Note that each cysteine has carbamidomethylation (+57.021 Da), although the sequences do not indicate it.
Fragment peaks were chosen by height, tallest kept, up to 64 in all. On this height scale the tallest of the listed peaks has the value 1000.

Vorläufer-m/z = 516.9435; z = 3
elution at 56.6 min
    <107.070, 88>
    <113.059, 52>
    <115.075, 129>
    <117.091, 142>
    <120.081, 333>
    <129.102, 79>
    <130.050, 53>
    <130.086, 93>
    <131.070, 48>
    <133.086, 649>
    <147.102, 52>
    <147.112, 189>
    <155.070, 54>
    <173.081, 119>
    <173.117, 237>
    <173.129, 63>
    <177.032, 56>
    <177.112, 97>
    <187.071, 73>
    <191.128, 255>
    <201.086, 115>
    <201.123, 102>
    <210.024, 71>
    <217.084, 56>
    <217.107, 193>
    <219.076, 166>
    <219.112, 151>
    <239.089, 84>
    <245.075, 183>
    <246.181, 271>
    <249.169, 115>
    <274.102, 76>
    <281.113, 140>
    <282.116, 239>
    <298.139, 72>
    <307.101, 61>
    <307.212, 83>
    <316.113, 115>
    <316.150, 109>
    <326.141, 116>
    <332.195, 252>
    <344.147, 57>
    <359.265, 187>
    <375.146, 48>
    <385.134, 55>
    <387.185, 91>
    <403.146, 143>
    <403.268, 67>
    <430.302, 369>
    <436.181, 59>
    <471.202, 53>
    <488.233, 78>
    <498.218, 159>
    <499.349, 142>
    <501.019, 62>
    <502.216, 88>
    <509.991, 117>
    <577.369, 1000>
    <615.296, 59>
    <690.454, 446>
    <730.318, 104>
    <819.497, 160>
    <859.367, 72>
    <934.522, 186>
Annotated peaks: 147.11: y(1) +K | 246.18: y(2) +V | 359.27: y(3) +L | 430.30: y(4) +A | 577.37: y(5) +F | 690.45: y(6) +L | 819.50: y(7) +E | 934.52: y(8) +D | 201.12: b(2) +LS | 316.15: b(3) +D | 387.19: b(4) +A | 615.30: b(6) +EV | 730.32: b(7) +D | 859.37: b(8) +E | 129.10: y(1)-H2O | 130.09: y(1)-NH3 | 298.14: b(3)-H2O | 498.22: b(5)-H2O | 173.13: a(2) | 187.07: int DA | 201.09: int AE | 219.11: int FA | 245.08: int DE | 274.10: int SDA | 316.11: int DAE | 332.20: int LFA | 344.15: int EVD | 403.15: int SDAE | 120.08: immonium F
Putative IDs:
1. LSDAEVDELFALVK (confident)
Monoisotopic mass: 1547.8083 Da; Precursor mass error: +0.2 ppm; Matched intensity: 56%; Cleavages seen: 11 of 13; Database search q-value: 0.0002; Precursor neutral mass: 1547.809 Da; Stretches of unproven order: L1-S2, E5-V6

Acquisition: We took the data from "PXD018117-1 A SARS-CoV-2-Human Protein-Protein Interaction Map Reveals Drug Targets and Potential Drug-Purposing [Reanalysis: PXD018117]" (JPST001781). The protein sample was treated with trypsin for digestion. Spectrometer: Q Exactive Plus.